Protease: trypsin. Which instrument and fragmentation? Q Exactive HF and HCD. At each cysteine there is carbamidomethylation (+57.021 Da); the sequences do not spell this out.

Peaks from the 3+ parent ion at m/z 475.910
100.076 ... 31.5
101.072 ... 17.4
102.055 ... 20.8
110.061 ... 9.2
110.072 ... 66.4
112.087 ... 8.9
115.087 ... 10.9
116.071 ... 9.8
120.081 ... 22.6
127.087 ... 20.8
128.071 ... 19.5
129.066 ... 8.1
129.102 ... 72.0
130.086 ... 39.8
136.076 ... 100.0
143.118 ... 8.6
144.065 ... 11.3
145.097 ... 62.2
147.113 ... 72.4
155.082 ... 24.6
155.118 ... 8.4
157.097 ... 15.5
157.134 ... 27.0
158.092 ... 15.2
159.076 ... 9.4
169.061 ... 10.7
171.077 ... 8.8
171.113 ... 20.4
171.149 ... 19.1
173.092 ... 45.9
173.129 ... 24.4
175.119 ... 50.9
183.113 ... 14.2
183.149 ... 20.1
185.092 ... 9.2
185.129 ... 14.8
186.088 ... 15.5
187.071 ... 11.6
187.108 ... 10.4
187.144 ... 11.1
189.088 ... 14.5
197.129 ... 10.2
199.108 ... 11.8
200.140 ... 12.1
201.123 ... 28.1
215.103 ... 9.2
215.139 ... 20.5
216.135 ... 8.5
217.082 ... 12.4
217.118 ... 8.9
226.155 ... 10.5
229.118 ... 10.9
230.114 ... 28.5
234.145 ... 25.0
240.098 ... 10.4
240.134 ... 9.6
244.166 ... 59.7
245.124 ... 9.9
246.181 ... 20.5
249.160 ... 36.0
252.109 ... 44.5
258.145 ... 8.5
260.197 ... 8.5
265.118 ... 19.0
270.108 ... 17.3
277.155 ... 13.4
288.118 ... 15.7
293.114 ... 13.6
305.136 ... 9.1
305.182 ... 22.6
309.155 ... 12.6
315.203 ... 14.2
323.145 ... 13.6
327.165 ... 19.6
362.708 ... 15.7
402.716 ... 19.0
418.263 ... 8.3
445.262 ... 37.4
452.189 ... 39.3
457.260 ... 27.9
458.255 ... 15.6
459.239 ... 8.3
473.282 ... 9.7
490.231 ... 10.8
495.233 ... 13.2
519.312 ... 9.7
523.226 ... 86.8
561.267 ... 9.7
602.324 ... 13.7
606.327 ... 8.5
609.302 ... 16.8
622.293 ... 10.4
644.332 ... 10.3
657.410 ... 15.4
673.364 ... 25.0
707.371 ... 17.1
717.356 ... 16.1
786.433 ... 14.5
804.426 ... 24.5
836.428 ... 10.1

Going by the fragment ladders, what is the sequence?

From precursor m/z 475.910 and charge 3+, the neutral mass comes to 1424.708 Da.

For the y series, read from the C-terminus and start from water plus a proton (19.018):
y1 147.113: +128.095 = K
y2 244.166: +97.053 = P
y3 315.203: +71.037 = A
y5 606.327: +291.124 = possibly Q + Y
y6 707.371: +101.044 = T
y7 804.426: +97.055 = P
Difference between MH+ and the last y ion: 621.29 = a gap (residues unknown)

With a proton (1.007) as the starting point, the b ladder from the N-terminus reads:
b2 252.109: +251.102 = possibly H + N
b3 323.145: +71.036 = A
b4 452.189: +129.044 = E
b5 523.226: +71.037 = A
b6 622.293: +99.067 = V

The steps fix [251.102]AEAVPT[291.124]APK, where a mass stands for residues that they leave open.

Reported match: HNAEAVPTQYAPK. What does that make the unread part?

- HN: calculated 251.102, observed 251.102
- QY: calculated 291.122, observed 291.124
Its calculated mass is 1424.705 Da, and the precursor gives 1424.708.

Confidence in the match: 0.99
Interpreted peaks: 147.11 y1 | 244.17 y2 | 315.20 y3 | 606.33 y5 | 707.37 y6 | 804.43 y7 | 402.72 y7(2+) | 252.11 b2 | 323.15 b3 | 452.19 b4 | 523.23 b5 | 622.29 b6 | 129.10 y1-18 | 130.09 y1-17 | 226.16 y2-18 | 305.14 b3-18 | 495.23 a5 | 309.16 PTQ-18 internal | 327.17 PTQ internal | 490.23 PTQY internal | 561.27 PTQYA internal | 101.07 imm Q | 102.06 imm E | 110.07 imm H | 136.08 imm Y